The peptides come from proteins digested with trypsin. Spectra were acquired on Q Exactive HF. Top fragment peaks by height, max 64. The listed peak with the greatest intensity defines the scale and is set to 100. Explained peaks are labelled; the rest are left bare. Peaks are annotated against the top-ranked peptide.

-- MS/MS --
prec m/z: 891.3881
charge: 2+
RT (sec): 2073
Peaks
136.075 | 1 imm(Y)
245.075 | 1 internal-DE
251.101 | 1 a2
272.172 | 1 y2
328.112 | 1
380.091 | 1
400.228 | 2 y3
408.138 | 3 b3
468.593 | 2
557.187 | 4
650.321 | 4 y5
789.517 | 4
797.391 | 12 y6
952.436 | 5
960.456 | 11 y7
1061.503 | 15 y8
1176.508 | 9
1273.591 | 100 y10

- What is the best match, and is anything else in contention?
  YDETPDTYFYSQPR [99%]

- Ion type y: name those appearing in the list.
  y2, y3, y5, y6, y7, y8 and y10.

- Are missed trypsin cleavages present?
  No missed sites.